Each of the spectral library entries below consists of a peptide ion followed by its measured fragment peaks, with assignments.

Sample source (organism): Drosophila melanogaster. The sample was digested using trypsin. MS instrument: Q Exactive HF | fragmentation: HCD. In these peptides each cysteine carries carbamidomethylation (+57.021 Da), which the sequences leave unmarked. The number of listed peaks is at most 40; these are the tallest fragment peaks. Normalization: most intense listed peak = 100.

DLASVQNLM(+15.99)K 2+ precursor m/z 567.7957
84.045 [6] <imm Q-NH3> | 84.081 [6] <imm K-NH3> | 86.097 [35] <imm L/I> | 87.056 [6] <imm N> | 110.071 [11] | 120.081 [8]
129.102 [8] <y1-H2O> | 130.087 [9] <y1-NH3> | 131.081 [10] <int AS-CO> | 133.061 [13] | 136.076 [12] | 147.113 [12] <y1>
159.077 [8] <int AS> | 175.119 [6] | 183.113 [7] | 193.096 [11] | 201.123 [100] <a2> | 203.103 [6]
217.082 [8] | 219.692 [27] | 229.118 [49] <b2> | 234.109 [7] | 249.123 [7] | 260.197 [6]
272.173 [8] | 274.104 [6] | 294.148 [10] <y2> | 300.155 [6] <b3> | 369.176 [9] <b4-H2O> | 521.275 [6] <y4>
585.334 [6] <y5-CH4SO> | 632.307 [7] <y5-NH3> | 649.336 [9] <y5> | 678.340 [6] | 685.292 [7] | 748.402 [8] <y6>
771.438 [11] <y7-CH4SO> | 835.436 [13] <y7> | 842.474 [15] <y8-CH4SO> | 906.469 [14] <y8>
Confidence: confident

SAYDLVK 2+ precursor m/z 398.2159
57.268 [5] | 57.280 [4] | 57.304 [5] | 57.330 [5] | 57.344 [9] | 59.662 [8]
59.692 [5] | 60.045 [25] <a1> | 62.120 [5] | 64.739 [5] | 70.066 [28] | 72.082 [15] <imm V>
84.045 [13] | 84.082 [13] <imm K-NH3> | 86.097 [69] <imm L/I> | 87.056 [10] | 110.072 [13] | 120.081 [12]
129.102 [20] <y1-H2O> | 130.086 [12] <y1-NH3> | 131.082 [100] <a2> | 136.076 [52] <imm Y> | 147.113 [28] <y1> | 159.077 [25] <b2>
175.120 [10] | 187.144 [12] | 218.619 [23] | 218.646 [48] | 229.119 [5] <int DL> | 231.114 [13]
234.145 [6] | 246.181 [13] <y2> | 274.187 [6] | 274.238 [4] | 279.098 [5] <int YD> | 349.172 [5]
359.265 [11] <y3> | 392.180 [22] <int YDL> | 474.293 [6] <y4> | 637.360 [12] <y5>
Confidence: confident

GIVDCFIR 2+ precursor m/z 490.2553
70.066 [8] | 72.081 [46] <imm V> | 75.056 [8] | 84.081 [2] | 86.097 [40] <imm L/I> | 110.072 [5]
120.081 [13] <imm F> | 129.103 [2] | 136.076 [5] | 143.118 [100] <a2> | 143.131 [2] | 147.113 [4]
158.093 [3] <y1-NH3> | 171.113 [23] <b2> | 175.119 [36] <y1> | 187.107 [4] <int VD-CO> | 199.181 [5] | 201.123 [6]
203.103 [2] | 215.102 [2] <int VD> | 218.842 [8] | 218.869 [16] | 229.118 [4] | 271.176 [13] <y2-NH3>
276.144 [6] | 288.203 [5] <y2> | 308.105 [2] <int CF> | 334.117 [5] | 349.167 [2] | 389.200 [5]
428.262 [5] | 429.249 [2] | 435.273 [5] <y3> | 446.271 [15] | 455.260 [2] | 472.288 [6]
473.272 [7] | 595.302 [43] <y4> | 710.331 [47] <y5> | 809.398 [39] <y6>
Confidence: confident

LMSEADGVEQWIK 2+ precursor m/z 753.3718
110.072 [26] | 120.081 [16] | 129.102 [11] <y1-H2O> | 130.086 [15] <y1-NH3> | 136.076 [26] | 147.113 [25] <y1>
156.077 [29] | 169.134 [100] | 171.113 [6] | 175.119 [14] | 197.129 [13] | 201.124 [15]
217.082 [20] | 217.137 [73] <a2> | 218.653 [12] | 218.680 [67] | 245.131 [30] <b2> | 250.119 [14]
260.197 [6] <y2> | 285.156 [24] | 288.118 [6] <int SEA> | 303.177 [33] | 420.225 [12] | 428.594 [6]
446.279 [13] <y3> | 547.250 [6] | 574.329 [11] <y4> | 628.335 [6] | 660.332 [13] | 703.376 [19] <y5>
759.394 [14] | 859.475 [29] <y7> | 945.467 [74] | 974.491 [34] <y8> | 1045.537 [35] <y9> | 1058.547 [28]
1174.584 [11] <y10> | 1221.619 [7] | 1261.615 [38] <y11> | 1323.622 [6]
Confidence: confident

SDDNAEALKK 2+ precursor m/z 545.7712
84.081 [65] <imm K-NH3> | 86.097 [11] <imm L/I> | 88.040 [6] <imm D> | 115.050 [10] | 129.102 [100] <y1-H2O> | 130.087 [19] <y1-NH3>
131.081 [8] | 147.113 [38] <y1> | 157.061 [35] | 175.072 [27] <a2> | 175.119 [22] | 201.086 [7] <int AE>
203.067 [43] <b2> | 204.134 [11] | 219.420 [15] | 242.186 [8] <int LK> | 260.198 [9] | 272.123 [9] <int AEA>
275.171 [9] | 275.207 [21] <y2> | 287.134 [6] | 318.093 [14] <b3> | 388.292 [6] <y3> | 417.245 [7]
444.743 [10] <y8++> | 459.331 [15] <y4> | 502.256 [7] <y9++> | 503.174 [6] <b5> | 523.752 [12] | 528.275 [22]
529.260 [6] | 588.371 [19] <y5> | 659.410 [25] <y6> | 773.453 [16] <y7> | 861.391 [16] | 871.446 [7] <y8-NH3>
888.478 [20] <y8> | 889.470 [8] | 960.465 [7] | 961.464 [8]
Confidence: confident

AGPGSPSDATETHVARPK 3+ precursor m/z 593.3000
127.087 [10] <int GP-CO> | 129.102 [6] <y1-H2O> | 147.113 [4] <y1> | 155.082 [19] <int GP> | 212.103 [6] <int GPG> | 218.515 [7]
218.541 [40] | 221.084 [10] | 224.103 [4] <int PGS-H2O> | 239.096 [11] | 242.113 [15] <int PGS> | 244.166 [10] <y2>
285.010 [42] | 299.061 [17] | 300.118 [8] <int PSD> | 352.161 [9] <b5-H2O> | 355.070 [100] | 418.992 [5]
470.243 [7] | 471.303 [16] <y4> | 493.252 [10] | 493.586 [11] | 550.614 [20] <y16+++> | 555.305 [10] <y10++>
570.374 [10] <y5> | 612.825 [7] <y11++> | 640.813 [4] | 656.346 [11] <y12++> | 695.860 [10] <y13-H2O++> | 696.351 [9] <y13-NH3++>
704.864 [68] <y13++> | 707.430 [15] <y6> | 748.377 [16] <y14++> | 768.388 [7] <y15-NH3++> | 776.892 [21] <y15++> | 808.489 [12] <y7>
937.514 [7] <y8> | 945.477 [4] | 1038.579 [9] <y9> | 1723.019 [10]
Confidence: confident